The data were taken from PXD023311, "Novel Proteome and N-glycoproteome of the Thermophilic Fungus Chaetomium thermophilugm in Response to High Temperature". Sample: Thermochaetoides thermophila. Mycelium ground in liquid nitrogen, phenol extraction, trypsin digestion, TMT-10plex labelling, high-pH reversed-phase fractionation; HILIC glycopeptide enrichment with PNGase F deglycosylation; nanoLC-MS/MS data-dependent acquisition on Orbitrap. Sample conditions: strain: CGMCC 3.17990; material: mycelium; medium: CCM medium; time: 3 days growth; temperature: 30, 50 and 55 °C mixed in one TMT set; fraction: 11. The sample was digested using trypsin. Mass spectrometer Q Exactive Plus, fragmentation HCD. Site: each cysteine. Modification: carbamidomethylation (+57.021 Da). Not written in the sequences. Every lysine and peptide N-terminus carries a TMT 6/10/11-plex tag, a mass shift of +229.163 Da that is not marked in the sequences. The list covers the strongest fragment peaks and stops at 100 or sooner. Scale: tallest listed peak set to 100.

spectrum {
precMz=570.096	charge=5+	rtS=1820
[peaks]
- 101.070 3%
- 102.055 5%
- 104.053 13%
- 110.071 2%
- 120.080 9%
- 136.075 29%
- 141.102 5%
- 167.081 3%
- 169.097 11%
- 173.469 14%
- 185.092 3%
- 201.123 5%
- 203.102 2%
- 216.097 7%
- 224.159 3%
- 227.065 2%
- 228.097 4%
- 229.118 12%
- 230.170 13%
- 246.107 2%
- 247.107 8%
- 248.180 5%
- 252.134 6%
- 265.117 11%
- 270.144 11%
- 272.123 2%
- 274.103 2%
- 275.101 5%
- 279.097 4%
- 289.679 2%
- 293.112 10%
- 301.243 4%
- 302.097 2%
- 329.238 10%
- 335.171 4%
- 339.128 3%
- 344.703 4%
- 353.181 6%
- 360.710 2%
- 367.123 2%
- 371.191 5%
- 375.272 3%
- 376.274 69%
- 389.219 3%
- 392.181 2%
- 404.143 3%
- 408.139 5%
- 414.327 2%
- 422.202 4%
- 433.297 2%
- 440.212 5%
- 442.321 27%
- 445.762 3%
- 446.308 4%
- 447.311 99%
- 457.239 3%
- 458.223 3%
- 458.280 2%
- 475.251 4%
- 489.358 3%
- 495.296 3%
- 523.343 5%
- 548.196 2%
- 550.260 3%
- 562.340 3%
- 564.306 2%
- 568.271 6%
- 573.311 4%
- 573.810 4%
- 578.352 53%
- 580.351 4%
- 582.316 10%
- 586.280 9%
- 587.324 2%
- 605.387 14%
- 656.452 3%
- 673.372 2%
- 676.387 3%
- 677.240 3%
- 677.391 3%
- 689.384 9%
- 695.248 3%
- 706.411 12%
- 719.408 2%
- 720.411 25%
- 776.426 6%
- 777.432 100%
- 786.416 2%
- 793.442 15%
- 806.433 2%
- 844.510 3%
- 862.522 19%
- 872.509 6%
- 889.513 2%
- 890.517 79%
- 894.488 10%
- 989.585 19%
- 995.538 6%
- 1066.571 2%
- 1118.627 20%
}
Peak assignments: 376.274 -> y1+, 447.311 -> y2+, 224.159 -> y2++, 578.352 -> y3+, 289.679 -> y3++, 706.411 -> y4+, 793.442 -> y5+, 894.488 -> y6+, 995.538 -> y7+, 1066.571 -> y8+, 582.316 -> y9++, 329.238 -> b1+, 442.321 -> b2+, 605.387 -> b3+, 720.411 -> b4+, 777.432 -> b5+, 890.517 -> b6+, 989.585 -> b7+, 1118.627 -> b8+, 689.384 -> y4-NH3+, 573.311 -> y9-H2O++, 872.509 -> b6-H2O+, 301.243 -> a1+, 414.327 -> a2+, 862.522 -> a6+, 141.102 -> internal PA-CO, 169.097 -> internal PA, 185.092 -> internal TT-H2O, 201.123 -> internal VE-CO, 203.102 -> internal TT, 216.097 -> internal SQ, 229.118 -> internal VE, 252.134 -> internal TPA-H2O, 265.117 -> internal EY-CO, 270.144 -> internal TPA, 274.103 -> internal DGT, 275.101 -> internal EY-H2O, 279.097 -> internal YD, 293.112 -> internal EY, 302.097 -> internal EDG, 371.191 -> internal TPAT, 392.181 -> internal LYD, 408.139 -> internal YED, 458.223 -> internal PATTS, 586.280 -> internal PATTSQ, 101.070 -> imm(Q), 102.055 -> imm(E), 104.053 -> imm(M), 136.075 -> imm(Y), 230.170 -> whole tag, 573.810 -> y9-H2O++ 13C
Peptide: VLYDGLVEYEDGTPATTSQMAK
Conf.: very high
Alternative assignments: nothing close
PTMs: only the fixed ones
Elemental formula: C120[13C]8H202N26[15N]2O42S
Share of listed intensity explained: 82%
Bonds covered: 17 of 21
Protein match: quinol--cytochrome-c reductase (CTHT_0059510, G0SES2)
Location: 238-259
Species: Chaetomium thermophilum
Precursor neutral mass: 2845.444 Da